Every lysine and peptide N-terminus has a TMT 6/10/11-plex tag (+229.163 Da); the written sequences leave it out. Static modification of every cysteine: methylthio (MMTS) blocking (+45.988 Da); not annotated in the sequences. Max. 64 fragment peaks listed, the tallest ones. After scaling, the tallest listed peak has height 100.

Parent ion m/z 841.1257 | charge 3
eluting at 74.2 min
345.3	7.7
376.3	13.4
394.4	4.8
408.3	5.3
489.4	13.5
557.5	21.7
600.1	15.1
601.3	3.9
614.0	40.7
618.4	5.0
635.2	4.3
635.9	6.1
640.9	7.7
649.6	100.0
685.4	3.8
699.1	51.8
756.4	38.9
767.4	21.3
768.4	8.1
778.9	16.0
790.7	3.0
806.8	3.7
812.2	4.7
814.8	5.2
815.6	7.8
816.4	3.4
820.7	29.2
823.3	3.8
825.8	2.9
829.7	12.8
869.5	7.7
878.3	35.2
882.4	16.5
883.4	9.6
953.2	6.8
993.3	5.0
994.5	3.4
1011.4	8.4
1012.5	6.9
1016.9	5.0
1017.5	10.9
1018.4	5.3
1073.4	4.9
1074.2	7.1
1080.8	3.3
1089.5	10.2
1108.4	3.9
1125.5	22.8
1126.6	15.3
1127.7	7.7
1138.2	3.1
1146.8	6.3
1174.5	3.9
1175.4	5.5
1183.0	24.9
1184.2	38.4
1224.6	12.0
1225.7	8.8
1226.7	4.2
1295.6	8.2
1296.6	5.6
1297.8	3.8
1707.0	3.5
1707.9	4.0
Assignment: DLKPSNLAVNEDCELK (prob. 99%)
Molecular formula: C100[13C]12H188N23[15N]3O34S2 | Precursor error: +0.6 ppm | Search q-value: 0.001 | Protein: Mitogen-activated protein kinase 14 (MAPK14, Q16539) | Species: Homo sapiens | Measured neutral mass: 2520.355 Da | Order not fixed by the main ion series: L2-K3, P4-N6
Peaks accounted for:
mz,ion
345.3,b1+
376.3,y1+
408.3,b3++
489.4,y2+
557.5,b6++
614.0,b7++
618.4,y3+
649.6,b8++
699.1,b9++
756.4,b10++
767.4,y4+
768.4,y4+ isotope
815.6,b3+
816.4,b3+ isotope
820.7,b11++
878.3,b12++
882.4,y5+
883.4,y5+ isotope
993.3,y6-H2O+
1011.4,y6+
1016.9,b14++
1089.5,y15++
1108.4,y7-NH3+
1125.5,y7+
1126.6,y7+ isotope
1224.6,y8+
1225.7,y8+ isotope
1295.6,y9+
1296.6,y9+ isotope
1707.0,y13+
1707.9,y13+ isotope

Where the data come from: The sample was sourced from Homo sapiens. The protein sample was treated with trypsin for digestion. Data were collected with CID fragmentation on Orbitrap Fusion Lumos. Fragment masses are of low resolution, good to about 0.5 m/z.